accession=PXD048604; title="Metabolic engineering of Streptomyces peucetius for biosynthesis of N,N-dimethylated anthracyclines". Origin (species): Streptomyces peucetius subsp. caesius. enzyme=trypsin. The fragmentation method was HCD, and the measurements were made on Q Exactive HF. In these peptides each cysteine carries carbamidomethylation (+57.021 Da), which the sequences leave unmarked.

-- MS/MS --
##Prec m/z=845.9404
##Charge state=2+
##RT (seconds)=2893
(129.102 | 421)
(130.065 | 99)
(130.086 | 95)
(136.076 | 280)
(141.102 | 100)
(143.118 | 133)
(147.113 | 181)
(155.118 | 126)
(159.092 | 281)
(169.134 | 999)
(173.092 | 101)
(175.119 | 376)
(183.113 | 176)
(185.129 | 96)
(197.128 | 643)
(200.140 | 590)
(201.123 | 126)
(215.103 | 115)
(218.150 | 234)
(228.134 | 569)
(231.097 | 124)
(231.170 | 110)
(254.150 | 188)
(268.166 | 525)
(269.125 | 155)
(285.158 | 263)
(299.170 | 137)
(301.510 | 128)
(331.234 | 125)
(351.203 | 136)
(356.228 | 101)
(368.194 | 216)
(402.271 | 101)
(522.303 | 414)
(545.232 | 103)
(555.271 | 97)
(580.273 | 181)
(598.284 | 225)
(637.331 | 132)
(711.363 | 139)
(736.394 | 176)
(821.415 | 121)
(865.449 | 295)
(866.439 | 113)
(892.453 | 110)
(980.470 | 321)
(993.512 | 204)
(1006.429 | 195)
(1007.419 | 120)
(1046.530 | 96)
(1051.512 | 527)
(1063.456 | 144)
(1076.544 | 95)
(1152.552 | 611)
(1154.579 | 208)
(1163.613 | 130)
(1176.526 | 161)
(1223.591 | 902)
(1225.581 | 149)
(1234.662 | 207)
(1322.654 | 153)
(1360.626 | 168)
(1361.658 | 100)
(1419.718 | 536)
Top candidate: ASIPVATADEVDLAYR - 98%
Theoretical neutral mass: 1689.8574 Da; Mass error: +5.2 ppm; Explained intensity: 37%; Cleavages seen: 11 of 15; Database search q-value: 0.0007; Species: Streptomyces peucetius; Specificity: one end was not made by the enzyme; Stretches of unproven order: A1-I3, L13-Y15
Fragment annotation: 136.08 -> imm Y, 175.12 -> y1, 254.15 -> b3-H2O, 268.17 -> internal PVA, 351.20 -> b4-H2O, 522.30 -> y4, 637.33 -> y5, 736.39 -> y6, 865.45 -> y7, 980.47 -> y8, 1051.51 -> y9, 1152.55 -> y10, 1223.59 -> y11, 1322.65 -> y12, 1419.72 -> y13